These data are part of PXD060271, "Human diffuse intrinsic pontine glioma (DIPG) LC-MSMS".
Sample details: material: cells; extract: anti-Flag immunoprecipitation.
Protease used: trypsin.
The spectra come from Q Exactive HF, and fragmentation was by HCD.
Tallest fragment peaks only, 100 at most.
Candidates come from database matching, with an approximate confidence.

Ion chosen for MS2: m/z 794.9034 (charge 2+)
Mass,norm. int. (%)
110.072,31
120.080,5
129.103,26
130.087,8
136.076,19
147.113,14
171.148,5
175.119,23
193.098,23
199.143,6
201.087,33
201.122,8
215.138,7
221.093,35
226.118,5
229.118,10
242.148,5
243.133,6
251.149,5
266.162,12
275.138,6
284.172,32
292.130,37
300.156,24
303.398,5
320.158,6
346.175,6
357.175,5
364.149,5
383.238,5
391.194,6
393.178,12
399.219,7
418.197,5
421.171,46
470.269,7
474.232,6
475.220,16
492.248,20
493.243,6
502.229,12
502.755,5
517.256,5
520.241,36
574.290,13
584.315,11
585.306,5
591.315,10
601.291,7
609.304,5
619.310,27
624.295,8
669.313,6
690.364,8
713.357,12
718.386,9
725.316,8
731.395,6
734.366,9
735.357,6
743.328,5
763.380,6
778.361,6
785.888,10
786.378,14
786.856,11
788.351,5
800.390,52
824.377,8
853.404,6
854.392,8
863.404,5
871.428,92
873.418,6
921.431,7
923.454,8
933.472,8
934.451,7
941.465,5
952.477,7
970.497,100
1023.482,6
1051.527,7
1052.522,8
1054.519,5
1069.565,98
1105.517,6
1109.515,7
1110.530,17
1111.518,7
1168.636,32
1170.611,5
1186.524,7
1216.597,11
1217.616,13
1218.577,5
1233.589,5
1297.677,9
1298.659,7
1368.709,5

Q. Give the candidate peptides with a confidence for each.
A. GYAEVVVASENSVHK, very strong

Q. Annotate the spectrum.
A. 147.113 = y_1+ +K; 284.172 = y_2+ +H; 383.238 = y_3+ +V; 470.269 = y_4+ +S; 584.315 = y_5+ +N; 713.357 = y_6+ +E; 800.390 = y_7+ +S; 871.428 = y_8+ +A; 970.497 = y_9+ +V; 1069.565 = y_10+ +V; 1168.636 = y_11+ +V; 1297.677 = y_12+ +E; 1368.709 = y_13+ +A; 221.093 = b_2+ +GY; 292.130 = b_3+ +A; 421.171 = b_4+ +E; 520.241 = b_5+ +V; 619.310 = b_6+ +V; 129.103 = y_1-H2O+; 130.087 = y_1-NH3+; 266.162 = y_2-H2O+; 502.229 = b_5-H2O+; 193.098 = a_2+; 393.178 = a_4+; 492.248 = a_5+; 591.315 = a_6+; 171.148 = int. VV-CO; 199.143 = int. VV; 201.087 = int. AE; 201.122 = int. EV-CO; 229.118 = int. EV; 300.156 = int. AEV; 364.149 = int. YAE; 110.072 = immonium H; 136.076 = immonium Y

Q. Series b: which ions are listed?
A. b2, b3, b4, b5 and b6.

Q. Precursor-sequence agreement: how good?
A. By calculation the m/z is 794.9019, which means an error of +1.9 ppm.

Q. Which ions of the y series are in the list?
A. y1, y2, y3, y4, y5, y6, y7, y8, y9, y10, y11, y12 and y13.